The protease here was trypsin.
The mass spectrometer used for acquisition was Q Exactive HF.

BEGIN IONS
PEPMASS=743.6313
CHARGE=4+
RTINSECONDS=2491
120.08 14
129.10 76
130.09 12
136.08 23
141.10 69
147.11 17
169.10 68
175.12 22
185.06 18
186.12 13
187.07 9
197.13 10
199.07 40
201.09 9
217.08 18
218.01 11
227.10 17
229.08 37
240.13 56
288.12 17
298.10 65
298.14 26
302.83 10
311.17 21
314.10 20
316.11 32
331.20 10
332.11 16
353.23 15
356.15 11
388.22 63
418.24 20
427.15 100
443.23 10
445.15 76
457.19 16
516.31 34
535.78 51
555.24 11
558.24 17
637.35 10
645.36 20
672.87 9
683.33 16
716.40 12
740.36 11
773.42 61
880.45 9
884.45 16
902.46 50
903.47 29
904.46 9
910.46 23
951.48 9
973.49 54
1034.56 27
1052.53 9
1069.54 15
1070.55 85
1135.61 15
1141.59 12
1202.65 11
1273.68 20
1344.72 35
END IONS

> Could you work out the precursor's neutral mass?
The calculation (m/z − 1.00728) × 4 returns 2970.496 Da.

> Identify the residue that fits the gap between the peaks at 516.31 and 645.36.
Spacing 129.05 -> glutamate (E), residue mass 129.04.

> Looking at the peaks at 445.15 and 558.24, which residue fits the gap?
It works out to 113.09, which fits leucine or isoleucine (L/I) (residue mass 113.08).

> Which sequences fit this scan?
(ac)-ADSELPVRPKPEETPAAAPAEGAEKGPSK (confidence 99%)

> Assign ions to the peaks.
{"427.15": "b4-H2O", "1070.55": "y11", "129.10": "y1-H2O", "445.15": "b4", "141.10": "internal-PA-CO", "169.10": "internal-PA", "298.10": "b3-H2O", "388.22": "y4", "773.42": "y8", "240.13": "internal-PAA", "973.49": "y10", "535.78": "y11++", "902.46": "y9", "199.07": "internal-SE-H2O", "229.08": "b2", "516.31": "y5", "316.11": "b3", "298.14": "internal-PAE", "910.46": "b8", "311.17": "internal-PAAA", "645.36": "y6", "314.10": "internal-DSE-H2O", "217.08": "internal-SE", "227.10": "internal-PE", "558.24": "b5", "147.11": "y1", "288.12": "a3", "457.19": "internal-PEET", "884.45": "y9-H2O", "332.11": "internal-DSE", "1135.61": "b10", "353.23": "internal-PVR", "186.12": "internal-KG", "130.09": "y1-NH3", "1141.59": "y12", "716.40": "y7", "555.24": "internal-PAEGAE", "356.15": "internal-PEE", "331.20": "y3", "197.13": "internal-PV", "1052.53": "y11-H2O", "951.48": "b18++", "880.45": "b16++", "201.09": "a2", "187.07": "internal-EG"}

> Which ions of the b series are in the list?
b2, b3, b4, b5, b8, b10, b16 and b18.

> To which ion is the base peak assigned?
m/z 427.15: b4-H2O, the first 4 residues (ADSE), charge 1+ after loss of water.

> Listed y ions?
y1, y3, y4, y5, y6, y7, y8, y9, y10, y11 and y12.